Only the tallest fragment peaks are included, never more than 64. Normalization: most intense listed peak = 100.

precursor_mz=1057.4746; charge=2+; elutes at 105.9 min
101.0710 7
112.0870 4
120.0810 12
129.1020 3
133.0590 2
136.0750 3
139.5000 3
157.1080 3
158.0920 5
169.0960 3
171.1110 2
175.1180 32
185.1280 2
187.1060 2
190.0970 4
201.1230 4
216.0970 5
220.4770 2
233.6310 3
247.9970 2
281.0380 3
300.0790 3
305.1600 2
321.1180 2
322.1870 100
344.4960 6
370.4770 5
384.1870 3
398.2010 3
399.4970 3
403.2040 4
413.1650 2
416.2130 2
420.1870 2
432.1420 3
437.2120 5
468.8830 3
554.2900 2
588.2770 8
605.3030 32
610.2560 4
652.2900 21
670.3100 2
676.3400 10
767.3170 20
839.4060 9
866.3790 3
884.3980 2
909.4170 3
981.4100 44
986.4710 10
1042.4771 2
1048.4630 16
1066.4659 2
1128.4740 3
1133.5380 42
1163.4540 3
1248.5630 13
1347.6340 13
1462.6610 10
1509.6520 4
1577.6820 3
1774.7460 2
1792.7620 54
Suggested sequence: ISQSVDDVDFFYAPADFR with a sodium ion in place of a proton (+21.982 Da); the site is not settled 0.90
Protein: CDP-diacylglycerol--serine O-phosphatidyltransferase PssA (pssA, P23830)
Labelled peaks: 101.0710 (imm Q); 112.0870 (imm R-NH3); 120.0810 (imm F); 136.0750 (imm Y); 157.1080 (y1-H2O); 158.0920 (y1-NH3); 169.0960 (int AP); 175.1180 (y1); 187.1060 (int SV); 201.1230 (b2); 216.0970 (int SQ); 305.1600 (y2-NH3); 322.1870 (y2); 398.2010 (b4-H2O); 416.2130 (b4); 420.1870 (y3-NH3); 437.2120 (y3); 588.2770 (y5-NH3); 605.3030 (y5); 652.2900 (b6); 676.3400 (y6); 767.3170 (b7); 839.4060 (y7); 866.3790 (b8); 981.4100 (b9); 986.4710 (y8); 1048.4630 (prec-H2O 2+); 1128.4740 (b10); 1133.5380 (y9); 1248.5630 (y10); 1347.6340 (y11); 1462.6610 (y12); 1509.6520 (b13); 1774.7460 (b16-H2O); 1792.7620 (b16)

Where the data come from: Recorded for this sample: material: cell-free expression reaction (PURE system); time: 16 h at 37 °C; extract: tryptic digest. Enzymatic digestion was performed using trypsin. The mass spectrometer used for acquisition was Q Exactive.